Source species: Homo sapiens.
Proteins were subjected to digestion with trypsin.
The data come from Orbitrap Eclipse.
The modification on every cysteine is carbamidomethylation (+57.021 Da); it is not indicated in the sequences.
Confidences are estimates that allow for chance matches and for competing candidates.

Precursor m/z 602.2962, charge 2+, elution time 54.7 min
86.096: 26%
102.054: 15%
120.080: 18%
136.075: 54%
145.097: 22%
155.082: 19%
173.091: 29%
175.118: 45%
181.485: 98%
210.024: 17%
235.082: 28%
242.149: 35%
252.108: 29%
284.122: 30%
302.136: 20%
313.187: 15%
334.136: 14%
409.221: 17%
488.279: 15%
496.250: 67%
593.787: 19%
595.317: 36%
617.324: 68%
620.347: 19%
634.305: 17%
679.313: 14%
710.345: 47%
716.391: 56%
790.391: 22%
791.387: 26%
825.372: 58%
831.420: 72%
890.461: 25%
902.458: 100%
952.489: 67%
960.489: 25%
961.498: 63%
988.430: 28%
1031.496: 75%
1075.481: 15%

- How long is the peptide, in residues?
  Length: 11 residues.

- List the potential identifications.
  ATEADVEEALR - 0.99

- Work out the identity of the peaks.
    175.12 y1 +R
  488.28 y4 +EAL
  617.32 y5 +E
  716.39 y6 +V
  831.42 y7 +D
  902.46 y8 +A
  1031.50 y9 +E
  173.09 b2 +AT
  302.14 b3 +E
  155.08 b2-H2O
  284.12 b3-H2O
  145.10 a2
  86.10 immonium L/I
  102.05 immonium E

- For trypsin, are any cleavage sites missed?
  None were missed.

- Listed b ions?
  b2 and b3.

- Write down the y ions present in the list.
  y1, y4, y5, y6, y7, y8 and y9.